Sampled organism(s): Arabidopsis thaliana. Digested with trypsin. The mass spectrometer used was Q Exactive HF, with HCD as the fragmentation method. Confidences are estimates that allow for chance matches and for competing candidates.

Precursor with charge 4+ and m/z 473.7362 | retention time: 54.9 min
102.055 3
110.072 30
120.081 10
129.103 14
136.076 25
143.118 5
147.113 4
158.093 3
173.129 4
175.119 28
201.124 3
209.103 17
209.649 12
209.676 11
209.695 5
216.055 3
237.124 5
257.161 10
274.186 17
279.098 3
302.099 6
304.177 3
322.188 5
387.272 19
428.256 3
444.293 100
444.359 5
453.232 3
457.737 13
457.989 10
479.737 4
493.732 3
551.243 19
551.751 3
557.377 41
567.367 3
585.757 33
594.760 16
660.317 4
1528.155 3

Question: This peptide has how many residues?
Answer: 16 residues.

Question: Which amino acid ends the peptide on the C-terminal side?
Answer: R, arginine.

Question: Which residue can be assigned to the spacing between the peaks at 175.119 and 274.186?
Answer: The observed gap, 99.067, agrees with the residue mass of valine (V), 99.068.

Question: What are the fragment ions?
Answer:
444.293: y4
557.377: y5
585.757: b10-H2O++
110.072: Imm-H
175.119: y1
136.076: Imm-Y
551.243: b9++
387.272: y3
274.186: y2
209.103: b2
594.760: b10++
457.737: precursor-CH4SO++++
257.161: y2-NH3
457.989: precursor-CH4SO++++ M+1
322.188: b3
102.055: Imm-E
304.177: b3-H2O
158.093: y1-NH3
279.098: int. YD
493.732: b8++

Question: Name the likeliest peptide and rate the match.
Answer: HALKDEEYDSM[Oxidation]LGIVR
Probability correct: 0.99

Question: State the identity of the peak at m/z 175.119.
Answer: For m/z 175.119, the assignment is y1: the last residue (R), charge 1+.

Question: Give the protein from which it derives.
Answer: Gamma carbonic anhydrase 1, mitochondrial (GAMMACA1, Q9FWR5), residues 235 to 250.

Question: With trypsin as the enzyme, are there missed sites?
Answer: 1 skipped, after K4.